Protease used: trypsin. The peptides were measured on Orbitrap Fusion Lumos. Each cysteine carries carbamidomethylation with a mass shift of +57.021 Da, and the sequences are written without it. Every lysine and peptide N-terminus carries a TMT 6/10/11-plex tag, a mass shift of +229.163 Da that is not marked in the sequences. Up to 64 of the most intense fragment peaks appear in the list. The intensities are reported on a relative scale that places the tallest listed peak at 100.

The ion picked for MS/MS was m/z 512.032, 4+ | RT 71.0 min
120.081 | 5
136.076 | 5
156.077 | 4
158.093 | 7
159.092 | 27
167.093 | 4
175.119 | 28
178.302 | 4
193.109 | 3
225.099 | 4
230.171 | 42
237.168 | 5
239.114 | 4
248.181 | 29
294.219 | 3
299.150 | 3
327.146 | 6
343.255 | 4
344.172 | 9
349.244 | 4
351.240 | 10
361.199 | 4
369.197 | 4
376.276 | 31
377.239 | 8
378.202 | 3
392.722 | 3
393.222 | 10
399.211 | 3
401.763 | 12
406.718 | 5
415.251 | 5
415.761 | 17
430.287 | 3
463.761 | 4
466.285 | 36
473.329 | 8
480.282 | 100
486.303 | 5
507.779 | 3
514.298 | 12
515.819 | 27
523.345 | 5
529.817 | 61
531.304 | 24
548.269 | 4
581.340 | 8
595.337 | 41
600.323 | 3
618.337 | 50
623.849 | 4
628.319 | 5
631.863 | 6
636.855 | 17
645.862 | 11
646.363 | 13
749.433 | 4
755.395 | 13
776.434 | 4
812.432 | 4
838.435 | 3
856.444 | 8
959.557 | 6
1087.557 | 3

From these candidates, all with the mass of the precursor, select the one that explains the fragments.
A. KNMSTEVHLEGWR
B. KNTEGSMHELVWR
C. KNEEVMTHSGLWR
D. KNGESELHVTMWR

Option C.

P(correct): 99%
Fragment annotation: {"175.119": "y1", "361.199": "y2", "531.304": "y4", "618.337": "y5", "755.395": "y6", "378.202": "y6(2+)", "856.444": "y7", "294.219": "b1(2+)", "351.240": "b2(2+)", "415.761": "b3(2+)", "959.557": "b4", "480.282": "b4(2+)", "529.817": "b5(2+)", "595.337": "b6(2+)", "645.862": "b7(2+)", "158.093": "y1-NH3", "344.172": "y2-NH3", "600.323": "y5-H2O", "369.197": "y6-H2O(2+)", "838.435": "y7-H2O", "636.855": "b7-H2O(2+)", "507.779": "precursor-NH3(4+)", "225.099": "internal HS", "239.114": "internal TH", "159.092": "imm. W", "230.171": "cleaved tag", "646.363": "b7(2+) iso1"}